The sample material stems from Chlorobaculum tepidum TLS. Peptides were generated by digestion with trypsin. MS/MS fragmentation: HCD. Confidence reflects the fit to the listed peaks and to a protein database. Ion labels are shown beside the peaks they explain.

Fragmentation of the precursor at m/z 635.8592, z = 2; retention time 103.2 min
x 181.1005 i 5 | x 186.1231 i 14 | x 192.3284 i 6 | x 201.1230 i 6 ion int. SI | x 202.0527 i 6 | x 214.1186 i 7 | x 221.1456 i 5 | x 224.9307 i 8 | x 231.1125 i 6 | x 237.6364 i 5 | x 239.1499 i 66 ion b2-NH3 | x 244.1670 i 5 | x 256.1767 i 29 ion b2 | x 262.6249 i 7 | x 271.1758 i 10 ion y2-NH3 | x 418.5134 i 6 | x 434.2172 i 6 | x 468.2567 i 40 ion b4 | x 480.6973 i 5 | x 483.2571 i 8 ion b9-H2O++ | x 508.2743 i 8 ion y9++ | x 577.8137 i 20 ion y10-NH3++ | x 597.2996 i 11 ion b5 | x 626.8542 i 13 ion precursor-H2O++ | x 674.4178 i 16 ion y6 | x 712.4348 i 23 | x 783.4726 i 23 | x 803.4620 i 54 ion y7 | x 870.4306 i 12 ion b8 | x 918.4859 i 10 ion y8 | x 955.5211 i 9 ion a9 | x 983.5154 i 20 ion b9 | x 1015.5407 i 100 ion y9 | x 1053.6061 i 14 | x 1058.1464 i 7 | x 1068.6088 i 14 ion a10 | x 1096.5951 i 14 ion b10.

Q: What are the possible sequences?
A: VRPDEVSSILR, 99%

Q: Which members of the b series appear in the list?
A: b2, b4, b5, b8, b9 and b10.

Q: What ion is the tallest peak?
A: m/z 1015.5407: y9, the last 9 residues (PDEVSSILR), charge 1+.

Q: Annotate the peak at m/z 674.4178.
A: The peak at m/z 674.4178 is assigned to y6, which represents the last 6 residues (VSSILR), charge 1+.